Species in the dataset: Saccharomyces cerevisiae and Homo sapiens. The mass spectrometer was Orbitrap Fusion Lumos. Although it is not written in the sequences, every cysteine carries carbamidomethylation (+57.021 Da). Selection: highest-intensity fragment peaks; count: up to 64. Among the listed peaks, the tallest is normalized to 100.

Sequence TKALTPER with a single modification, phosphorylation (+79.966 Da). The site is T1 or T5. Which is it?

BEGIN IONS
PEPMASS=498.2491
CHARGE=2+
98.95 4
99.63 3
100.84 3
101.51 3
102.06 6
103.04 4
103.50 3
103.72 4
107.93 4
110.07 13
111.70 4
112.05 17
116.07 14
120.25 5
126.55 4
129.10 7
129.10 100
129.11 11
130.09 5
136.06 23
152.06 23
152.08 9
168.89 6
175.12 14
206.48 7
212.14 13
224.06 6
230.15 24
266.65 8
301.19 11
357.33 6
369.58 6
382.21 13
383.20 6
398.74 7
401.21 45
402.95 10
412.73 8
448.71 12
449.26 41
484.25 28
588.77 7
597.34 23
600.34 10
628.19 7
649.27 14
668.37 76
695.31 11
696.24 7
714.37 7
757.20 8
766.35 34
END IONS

The residue carrying it is T5: TKALT(ph)PER. Take b2 at 230.15, b3 at 301.19 and y6 at 766.35: this evidence fits T5 and not T1.

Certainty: 0.99
Matched peaks:
mz,ion
175.12,y1
401.21,y3
695.31,y5
766.35,y6
230.15,b2
301.19,b3
383.20,y3-18
484.25,y4-98
597.34,y5-98
668.37,y6-98
398.74,y7-98(2+)
212.14,b2-18
449.26,prec-98(2+)
102.06,immonium E